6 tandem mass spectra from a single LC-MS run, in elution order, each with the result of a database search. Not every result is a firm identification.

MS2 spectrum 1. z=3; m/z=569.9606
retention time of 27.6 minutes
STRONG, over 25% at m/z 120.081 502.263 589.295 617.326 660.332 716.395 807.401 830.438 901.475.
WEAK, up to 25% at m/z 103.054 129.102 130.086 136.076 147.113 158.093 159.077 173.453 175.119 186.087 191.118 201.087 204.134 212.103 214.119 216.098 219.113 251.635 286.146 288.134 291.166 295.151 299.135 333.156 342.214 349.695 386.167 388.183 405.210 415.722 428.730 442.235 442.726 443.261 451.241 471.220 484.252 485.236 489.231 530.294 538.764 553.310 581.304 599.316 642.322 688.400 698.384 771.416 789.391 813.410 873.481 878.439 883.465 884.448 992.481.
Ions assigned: y1 147.11, y2 204.13, y3 291.17, y4 405.21, y5 502.26, y5++ 251.64, y6 589.30, y6++ 295.15, y7 660.33, y8 807.40, y9 878.44, y10 992.48, b3 342.21, b4 443.26, b5 530.29, b6 617.33, b7 716.40, b8 830.44, b8++ 415.72, b9 901.48, b9++ 451.24, y1-H2O 129.10, y1-NH3 130.09, y4-NH3 388.18, y5-H2O 484.25, y5-NH3 485.24, y6-H2O++ 286.15, y7-H2O 642.32, y8-H2O 789.39, b6-H2O 599.32, b7-H2O 698.38, b7-H2O++ 349.70, b8-NH3 813.41, b9-H2O 883.47, b9-NH3 884.45, b9-H2O++ 442.24, b9-NH3++ 442.73, a7 688.40, a9 873.48, int. NA-CO 158.09, int. AS 159.08, int. NA 186.09, int. AF-CO 191.12, int. PN 212.10, int. VN 214.12, int. NT 216.10, int. AF 219.11, int. SPN 299.14, int. NAF 333.16, int. SPNS 386.17, imm F 120.08
Rank 1: KVNTSSVNAFASPNSGK
How sure: 99%
Modified residues: none | Error: +0.7 ppm | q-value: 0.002

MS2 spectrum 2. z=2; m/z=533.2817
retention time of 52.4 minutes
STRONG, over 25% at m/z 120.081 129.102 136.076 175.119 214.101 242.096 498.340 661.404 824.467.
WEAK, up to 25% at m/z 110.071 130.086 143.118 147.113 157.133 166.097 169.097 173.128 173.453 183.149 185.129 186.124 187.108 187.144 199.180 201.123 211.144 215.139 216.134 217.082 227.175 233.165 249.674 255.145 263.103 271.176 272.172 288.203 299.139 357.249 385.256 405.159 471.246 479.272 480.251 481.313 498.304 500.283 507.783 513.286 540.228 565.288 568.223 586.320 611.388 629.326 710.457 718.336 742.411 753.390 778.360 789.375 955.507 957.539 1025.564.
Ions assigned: nothing assigned
Rank 1: no peptide assigned

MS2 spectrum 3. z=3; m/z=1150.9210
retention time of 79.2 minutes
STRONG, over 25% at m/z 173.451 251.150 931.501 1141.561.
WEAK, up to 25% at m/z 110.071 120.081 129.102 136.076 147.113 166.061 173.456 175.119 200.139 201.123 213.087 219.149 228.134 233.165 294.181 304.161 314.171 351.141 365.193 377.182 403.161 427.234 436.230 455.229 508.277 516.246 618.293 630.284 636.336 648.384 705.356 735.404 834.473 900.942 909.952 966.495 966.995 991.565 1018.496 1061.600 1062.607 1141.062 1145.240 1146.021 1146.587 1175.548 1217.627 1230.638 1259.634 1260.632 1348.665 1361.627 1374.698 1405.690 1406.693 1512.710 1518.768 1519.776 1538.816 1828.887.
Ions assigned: y1 175.12, y5 648.38, y8 931.50, y10 1146.59, y11 1217.63, y12 1348.67, y13 1405.69, y14 1518.77, b2 251.15, b3 365.19, b4 436.23, b11 1175.55, b12 1361.63, b23++ 1259.63, b16-NH3++ 900.94, imm H 110.07, imm F 120.08, y13 M+1 1406.69, y14 M+1 1519.78
Rank 1: LHNAPDQDNGIWTNKLILGMASQPADNLVFR selected as M+2
How sure: 80%
Close rivals: LHNAPDQDNGIWTN(deam)KLILGMASQPADNLVFR selected as M+1, probability 10%
The 1 Da shift has two readings: isotope or deamidation.

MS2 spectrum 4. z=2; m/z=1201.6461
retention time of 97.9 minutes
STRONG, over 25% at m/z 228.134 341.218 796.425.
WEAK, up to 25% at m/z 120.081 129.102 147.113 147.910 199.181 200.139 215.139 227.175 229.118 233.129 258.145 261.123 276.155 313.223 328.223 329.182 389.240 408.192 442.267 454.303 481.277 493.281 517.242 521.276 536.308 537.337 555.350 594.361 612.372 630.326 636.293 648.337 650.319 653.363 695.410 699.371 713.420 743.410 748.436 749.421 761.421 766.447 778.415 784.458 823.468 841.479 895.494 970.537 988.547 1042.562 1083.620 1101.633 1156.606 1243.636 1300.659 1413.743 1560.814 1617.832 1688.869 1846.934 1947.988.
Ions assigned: y1 147.11, y2 276.16, y3 389.24, y4 536.31, y5 699.37, y6 796.43, y7 895.49, y8 1042.56, y9 1156.61, y10 1243.64, y11 1300.66, y12 1413.74, y13 1560.81, y14 1617.83, y15 1688.87, y17 1846.93, y18 1947.99, b2 228.13, b3 341.22, b4 454.30, b5 555.35, b6 612.37, b7 713.42, b8 784.46, b9 841.48, b10 988.55, b11 1101.63, y1-H2O 129.10, y2-H2O 258.15, y6-H2O 778.42, b5-H2O 537.34, b6-H2O 594.36, b7-H2O 695.41, b8-H2O 766.45, b9-H2O 823.47, b10-H2O 970.54, b11-H2O 1083.62, a2 200.14, a3 313.22, int. IL-CO 199.18, int. LT 215.14, int. IL 227.18, int. PY-CO 233.13, int. PY 261.12, int. LLT 328.22, int. PYF 408.19, int. PYFL 521.28, int. PYFLE 650.32, imm F 120.08
Rank 1: NILLTGTAGFIGSNFVPYFLEK selected as M+1
How sure: 99%
Modified residues: none | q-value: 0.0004

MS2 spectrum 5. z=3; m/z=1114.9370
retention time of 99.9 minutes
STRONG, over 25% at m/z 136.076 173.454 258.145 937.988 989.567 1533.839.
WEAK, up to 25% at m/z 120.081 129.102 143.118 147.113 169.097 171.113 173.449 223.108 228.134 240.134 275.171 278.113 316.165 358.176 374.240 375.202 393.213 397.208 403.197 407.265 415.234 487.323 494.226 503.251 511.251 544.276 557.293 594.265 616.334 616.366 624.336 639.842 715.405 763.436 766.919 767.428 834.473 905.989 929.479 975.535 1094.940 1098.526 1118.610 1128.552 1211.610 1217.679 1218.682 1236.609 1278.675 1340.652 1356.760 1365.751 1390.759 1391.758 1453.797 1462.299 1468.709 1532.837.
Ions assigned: y1 147.11, y2 275.17, y3 374.24, y4 487.32, y5 616.37, y8 989.57, y9 1118.61, y10 1217.68, y13 1532.84, y13++ 766.92, b2 171.11, b3 258.15, b14 1453.80, b17++ 905.99, y1-H2O 129.10, b3-H2O 240.13, b4-H2O 403.20, b13-NH3 1365.75, a2 143.12, int. PAF 316.17, int. DIPA 397.21, int. PAFV 415.23, int. EPYL 503.25, int. PNALN(deam) 511.25, int. PAFVE 544.28, int. PYLEL 616.33, int. PNALN(deam)L 624.34, int. PYLELV 715.41, imm F 120.08, imm Y 136.08, y10 M+1 1218.68, y13 M+1 1533.84
Rank 1: GISYPNALN(deam)LPIKAEDIPAFVEPYLELVQK
How sure: 40%
Close rivals: GISYPN(deam)ALNLPIKAEDIPAFVEPYLELVQK, probability 40%
The site of the modification is ambiguous.

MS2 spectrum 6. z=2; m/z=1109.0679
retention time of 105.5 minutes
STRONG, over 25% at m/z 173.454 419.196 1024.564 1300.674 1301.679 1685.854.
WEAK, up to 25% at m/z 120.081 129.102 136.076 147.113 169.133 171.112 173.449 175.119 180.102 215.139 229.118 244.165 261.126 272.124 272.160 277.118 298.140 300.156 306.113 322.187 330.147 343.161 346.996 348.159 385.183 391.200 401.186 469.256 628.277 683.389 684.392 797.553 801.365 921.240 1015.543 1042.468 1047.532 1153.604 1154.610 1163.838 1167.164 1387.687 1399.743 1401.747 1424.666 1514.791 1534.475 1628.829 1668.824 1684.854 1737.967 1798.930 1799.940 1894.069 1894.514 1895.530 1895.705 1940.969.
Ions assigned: y1 175.12, y2 322.19, y3 469.26, y5 683.39, y8 1024.56, y9 1153.60, y10 1300.67, y11 1399.74, y15 1798.93, b2 261.13, b3 348.16, b4 419.20, b3-H2O 330.15, b4-H2O 401.19, b16-CH4SO 1684.85, a4 391.20, int. SAI 272.16, int. M(ox)SA 306.11, imm F 120.08, y9 M+1 1154.61, y10 M+1 1301.68, y15 M+1 1799.94
Rank 1: IM(ox)SAIGNN(deam)VFEPLMTLFFR
How sure: 45%
Close rivals: IM(ox)SAIGNNVFEPLMTLFFR selected as M+1, probability 40%; IM(ox)SAIGN(deam)NVFEPLMTLFFR, probability 5%
The 1 Da shift has two readings: isotope or deamidation.

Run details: Organisms in this study: Sulfurospirillum multivorans and Sulfurospirillum cavolei NBRC 109482. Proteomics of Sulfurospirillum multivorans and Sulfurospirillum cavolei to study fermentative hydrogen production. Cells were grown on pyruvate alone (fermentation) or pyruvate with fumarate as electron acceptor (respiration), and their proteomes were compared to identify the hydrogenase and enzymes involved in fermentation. Cells lysed by bead mill; crude extract run briefly into SDS gel, band excised, reduced, alkylated, trypsin digested, ZipTip desalted; nano-LC C18 90 min gradient, Orbitrap Fusion DDA with HCD. Sample details: material: cells; extract: crude extract, short SDS gel cleanup. Enzyme used for proteolysis: trypsin. Acquisition: HCD on Orbitrap Fusion.